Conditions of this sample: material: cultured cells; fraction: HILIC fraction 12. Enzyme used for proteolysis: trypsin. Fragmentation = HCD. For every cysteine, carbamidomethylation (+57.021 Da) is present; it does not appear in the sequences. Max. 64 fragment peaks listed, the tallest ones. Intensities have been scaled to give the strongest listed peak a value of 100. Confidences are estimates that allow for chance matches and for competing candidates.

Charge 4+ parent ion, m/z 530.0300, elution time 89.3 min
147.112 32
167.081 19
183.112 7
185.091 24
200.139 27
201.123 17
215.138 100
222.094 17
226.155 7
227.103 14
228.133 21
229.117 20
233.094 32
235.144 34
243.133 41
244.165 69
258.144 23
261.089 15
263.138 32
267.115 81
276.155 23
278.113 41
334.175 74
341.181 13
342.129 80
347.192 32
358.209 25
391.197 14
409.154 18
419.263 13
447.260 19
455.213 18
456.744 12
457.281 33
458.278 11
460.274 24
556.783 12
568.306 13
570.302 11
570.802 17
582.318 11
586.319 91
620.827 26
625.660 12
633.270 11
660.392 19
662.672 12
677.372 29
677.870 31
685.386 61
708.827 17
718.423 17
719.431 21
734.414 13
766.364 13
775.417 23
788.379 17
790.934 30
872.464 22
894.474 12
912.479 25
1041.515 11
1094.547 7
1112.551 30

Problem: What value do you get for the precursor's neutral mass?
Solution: With 1.00728 as the proton mass, (m/z − 1.00728) × 4 = 2116.091 Da.

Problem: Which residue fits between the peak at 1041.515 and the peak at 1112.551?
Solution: Observed 71.036, residue mass 71.037, matched to alanine (A).

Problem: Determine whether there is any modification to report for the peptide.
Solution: No.

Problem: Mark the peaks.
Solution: 147.112 [y1 +K], 276.155 [y2 +E], 347.192 [y3 +A], 460.274 [y4 +L], 660.392 [y6 +SI], 775.417 [y7 +D], 912.479 [y8 +H], 456.744 [y8^2], 1041.515 [y9 +E], 1112.551 [y10 +A], 556.783 [y10^2], 620.827 [y11^2 +K], 677.372 [y12^2 +L], 790.934 [y14^2 +NI], 872.464 [y15^2 +Y], 625.660 [y16^3 +M], 243.133 [b2 +LE], 258.144 [y2-H2O], 894.474 [y8-H2O], 1094.547 [y10-H2O], 633.270 [b5-H2O], 215.138 [a2], 391.197 [internal-YNI], 409.154 [internal-MYN], 677.870 [y12^2 isotope]

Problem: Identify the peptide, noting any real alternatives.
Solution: LEMYNILKAEHDSILAEK, secure

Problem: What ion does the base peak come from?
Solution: m/z 215.138: a2, the first 2 residues (LE), charge 1+, minus CO.

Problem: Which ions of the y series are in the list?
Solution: y1, y2, y3, y4, y6, y7, y8, y9, y10, y11, y12, y14, y15 and y16.